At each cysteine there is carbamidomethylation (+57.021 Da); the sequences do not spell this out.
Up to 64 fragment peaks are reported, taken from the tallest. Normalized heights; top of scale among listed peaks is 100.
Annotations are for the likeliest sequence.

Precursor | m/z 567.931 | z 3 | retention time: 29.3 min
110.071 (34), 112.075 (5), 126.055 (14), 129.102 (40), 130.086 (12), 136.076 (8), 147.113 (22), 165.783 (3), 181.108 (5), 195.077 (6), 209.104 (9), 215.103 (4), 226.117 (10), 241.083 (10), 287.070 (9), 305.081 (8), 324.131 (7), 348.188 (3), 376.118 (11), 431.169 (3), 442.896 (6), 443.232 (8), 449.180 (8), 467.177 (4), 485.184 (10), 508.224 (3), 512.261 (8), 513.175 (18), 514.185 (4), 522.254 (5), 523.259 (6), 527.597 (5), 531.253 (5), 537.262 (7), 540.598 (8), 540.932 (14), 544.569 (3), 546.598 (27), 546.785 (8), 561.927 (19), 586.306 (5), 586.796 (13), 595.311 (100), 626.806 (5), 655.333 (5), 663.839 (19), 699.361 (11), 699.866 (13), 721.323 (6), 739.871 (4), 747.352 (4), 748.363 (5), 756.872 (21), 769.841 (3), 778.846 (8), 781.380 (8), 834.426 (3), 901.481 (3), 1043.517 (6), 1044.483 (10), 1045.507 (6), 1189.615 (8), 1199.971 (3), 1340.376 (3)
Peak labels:
595.311,y10^2
129.102,y1-H2O
110.071,immonium H
546.598,parent-CH4SO^3
147.113,y1
756.872,y13^2
561.927,parent-H2O^3
663.839,y11^2
513.175,b4
586.796,y10-NH3^2
699.866,y12^2 iso1
130.086,y1-NH3
376.118,b3
699.361,y12^2
485.184,a4
241.083,b2-CH4SO
209.104,int AH
287.070,b2-H2O
449.180,b4-CH4SO
443.232,y11^3 iso1
1189.615,y10
305.081,b2
546.785,y9^2
324.131,int DAH
721.323,b12^2
442.896,y11^3
748.363,y13-NH3^2
181.108,int AH-CO
655.333,y11-NH3^2
586.306,y10-H2O^2
769.841,b13-NH3^2
508.224,y4
348.188,y3
Sequence: [+42.0106]-M[+15.9949]DAHPPRLFACSNK
P(correct): 99%
Intensity explained: 72% | Organism: Homo sapiens | Neutral mass: 1700.771 Da | Residues whose order the peaks leave open: P6-A10

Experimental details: The analysed material came from Homo sapiens. Cleaved with trypsin. Fragmented by HCD.